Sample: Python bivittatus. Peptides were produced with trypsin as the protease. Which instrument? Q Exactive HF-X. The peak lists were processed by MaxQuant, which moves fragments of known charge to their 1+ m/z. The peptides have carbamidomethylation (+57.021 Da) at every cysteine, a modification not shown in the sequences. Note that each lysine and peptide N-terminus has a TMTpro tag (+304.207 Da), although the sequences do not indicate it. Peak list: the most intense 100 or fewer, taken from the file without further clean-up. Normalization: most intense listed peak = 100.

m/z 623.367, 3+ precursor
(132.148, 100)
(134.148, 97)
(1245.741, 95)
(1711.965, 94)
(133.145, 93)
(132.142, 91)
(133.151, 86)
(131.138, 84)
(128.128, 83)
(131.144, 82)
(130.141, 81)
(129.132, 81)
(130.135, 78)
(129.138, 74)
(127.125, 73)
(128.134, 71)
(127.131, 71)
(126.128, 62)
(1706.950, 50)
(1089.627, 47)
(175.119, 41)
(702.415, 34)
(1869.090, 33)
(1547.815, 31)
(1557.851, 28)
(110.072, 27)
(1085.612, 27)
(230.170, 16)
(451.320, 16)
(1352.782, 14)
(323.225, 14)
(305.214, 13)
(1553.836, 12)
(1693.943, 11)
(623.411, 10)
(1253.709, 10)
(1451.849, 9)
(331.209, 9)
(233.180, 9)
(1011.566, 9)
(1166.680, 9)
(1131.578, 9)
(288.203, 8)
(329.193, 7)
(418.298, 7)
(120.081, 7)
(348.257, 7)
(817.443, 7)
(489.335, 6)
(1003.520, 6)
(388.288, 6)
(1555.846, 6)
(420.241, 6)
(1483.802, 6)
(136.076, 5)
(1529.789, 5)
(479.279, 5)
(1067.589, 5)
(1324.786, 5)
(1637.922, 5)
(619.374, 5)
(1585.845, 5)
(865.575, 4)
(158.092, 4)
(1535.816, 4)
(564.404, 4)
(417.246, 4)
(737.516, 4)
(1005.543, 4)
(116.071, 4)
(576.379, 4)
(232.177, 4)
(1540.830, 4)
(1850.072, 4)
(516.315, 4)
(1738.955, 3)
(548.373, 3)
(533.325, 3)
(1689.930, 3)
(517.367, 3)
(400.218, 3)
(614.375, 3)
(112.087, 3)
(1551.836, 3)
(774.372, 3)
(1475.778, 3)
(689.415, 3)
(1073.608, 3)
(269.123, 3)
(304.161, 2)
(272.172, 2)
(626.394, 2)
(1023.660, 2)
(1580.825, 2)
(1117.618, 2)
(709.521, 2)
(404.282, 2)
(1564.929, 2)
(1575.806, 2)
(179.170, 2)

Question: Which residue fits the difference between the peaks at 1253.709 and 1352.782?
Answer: Subtraction gives 99.073, which matches the residue mass of valine (V) (99.068).

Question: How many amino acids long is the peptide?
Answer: Length: 10 residues.

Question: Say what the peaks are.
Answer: 112.087 [Imm-R-NH3], 126.128 [reporter], 127.125 [reporter], 127.131 [reporter], 128.128 [reporter], 128.134 [reporter], 129.132 [reporter], 129.138 [reporter], 130.135 [reporter], 130.141 [reporter], 131.138 [reporter], 131.144 [reporter], 132.142 [reporter], 132.148 [reporter], 133.145 [reporter], 133.151 [reporter], 134.148 [reporter], 158.092 [y1-NH3+], 175.119 [y1+], 304.161 [y2+], 305.214 [cleaved tag], 400.218 [y3-NH3+], 417.246 [y3+], 516.315 [y4+], 702.415 [y6+], 709.521 [a1+], 737.516 [b1+], 817.443 [y7+], 865.575 [b2+], 1003.520 [y8+], 1023.660 [a3+], 1131.578 [y9+], 1166.680 [b4+], 1253.709 [b5+], 1324.786 [a6+], 1352.782 [b6+], 1451.849 [b7+], 1564.929 [b8+]

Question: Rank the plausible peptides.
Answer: KQWDSVVLER, probability 99%

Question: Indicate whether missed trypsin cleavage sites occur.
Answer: It contains 1, located after K1.

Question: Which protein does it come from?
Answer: Protein pelota homolog (PELO, A0A9F2W9Q7), residues 115 to 124.

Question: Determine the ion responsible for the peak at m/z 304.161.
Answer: m/z 304.161 is identified as y2+, representing the last 2 residues (ER), charge 1+.

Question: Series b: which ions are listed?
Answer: b1, b2, b4, b5, b6, b7 and b8.